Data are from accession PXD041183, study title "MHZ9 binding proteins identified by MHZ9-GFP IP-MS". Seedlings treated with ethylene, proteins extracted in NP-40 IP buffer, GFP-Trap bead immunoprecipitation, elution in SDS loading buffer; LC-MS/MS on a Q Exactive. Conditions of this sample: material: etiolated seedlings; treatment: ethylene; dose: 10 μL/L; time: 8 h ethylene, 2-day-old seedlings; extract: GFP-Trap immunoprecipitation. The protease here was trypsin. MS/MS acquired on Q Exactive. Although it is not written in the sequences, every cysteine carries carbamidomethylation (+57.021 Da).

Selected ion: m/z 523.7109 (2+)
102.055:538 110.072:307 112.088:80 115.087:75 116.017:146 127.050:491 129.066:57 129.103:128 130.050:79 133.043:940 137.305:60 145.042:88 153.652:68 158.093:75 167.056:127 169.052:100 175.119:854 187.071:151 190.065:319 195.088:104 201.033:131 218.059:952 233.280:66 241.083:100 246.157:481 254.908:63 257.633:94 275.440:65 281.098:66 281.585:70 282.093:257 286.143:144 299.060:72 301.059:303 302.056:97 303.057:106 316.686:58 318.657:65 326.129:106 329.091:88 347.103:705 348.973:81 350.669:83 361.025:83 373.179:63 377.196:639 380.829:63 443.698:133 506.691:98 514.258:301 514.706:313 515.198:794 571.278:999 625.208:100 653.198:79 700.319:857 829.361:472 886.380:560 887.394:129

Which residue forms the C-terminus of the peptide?
Arginine (R).

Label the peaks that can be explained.
175.12 -> y1; 246.16 -> y2; 377.20 -> y3; 514.26 -> y4; 257.63 -> y4 2+; 571.28 -> y5; 286.14 -> y5 2+; 700.32 -> y6; 350.67 -> y6 2+; 829.36 -> y7; 886.38 -> y8; 443.70 -> y8 2+; 218.06 -> b2; 347.10 -> b3; 158.09 -> y1-NH3; 329.09 -> b3-H2O; 133.04 -> a1; 190.07 -> a2; 514.71 -> parent-H2O 2+; 515.20 -> parent-NH3 2+; 187.07 -> int GE; 195.09 -> int GH; 326.13 -> int GHM; 102.06 -> E immonium; 110.07 -> H immonium; 112.09 -> R-NH3 immonium

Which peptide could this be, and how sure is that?
#1 CGEEGHMAR: 99%

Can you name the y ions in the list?
y1, y2, y3, y4, y5, y6, y7 and y8.

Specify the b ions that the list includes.
b2 and b3.

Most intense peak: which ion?
You are looking at y5 at m/z 571.278, which corresponds to the last 5 residues (GHMAR), charge 1+.